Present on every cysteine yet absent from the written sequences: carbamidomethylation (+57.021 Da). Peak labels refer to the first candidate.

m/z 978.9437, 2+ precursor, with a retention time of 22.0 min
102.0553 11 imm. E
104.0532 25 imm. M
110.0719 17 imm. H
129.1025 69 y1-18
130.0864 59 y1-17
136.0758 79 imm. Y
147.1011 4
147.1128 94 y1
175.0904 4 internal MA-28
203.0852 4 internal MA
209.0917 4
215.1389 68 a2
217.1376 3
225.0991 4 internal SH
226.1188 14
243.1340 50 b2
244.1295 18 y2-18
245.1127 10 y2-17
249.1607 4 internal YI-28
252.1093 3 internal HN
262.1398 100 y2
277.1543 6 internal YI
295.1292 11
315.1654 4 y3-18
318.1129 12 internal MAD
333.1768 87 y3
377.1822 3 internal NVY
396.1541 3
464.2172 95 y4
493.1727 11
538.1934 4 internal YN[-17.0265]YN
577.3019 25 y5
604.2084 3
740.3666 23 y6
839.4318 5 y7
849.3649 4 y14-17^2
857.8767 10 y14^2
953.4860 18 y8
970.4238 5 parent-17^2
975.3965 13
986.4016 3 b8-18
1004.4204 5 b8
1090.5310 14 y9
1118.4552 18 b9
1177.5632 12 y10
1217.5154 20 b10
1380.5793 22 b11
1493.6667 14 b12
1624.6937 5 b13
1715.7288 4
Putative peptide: LEYN[-17.0265]YNSHNVYIMADK - 35%; or LEYNYN[-17.0265]SHNVYIMADK - 35%; or something unlisted - 30%
Positional isomers that this scan does not fully resolve.
Measured neutral mass: 1955.873 Da

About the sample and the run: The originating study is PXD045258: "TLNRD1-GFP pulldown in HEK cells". Biological source: Homo sapiens. Conditions of this sample: strain: HEK293T; material: cell lysate; genotype: transient expression of GFP; treatment: GFP bait (control); medium: DMEM with 10% fetal bovine serum; extract: GFP-Trap pulldown. Digestion protease: trypsin. Acquired on Orbitrap Fusion Lumos with HCD.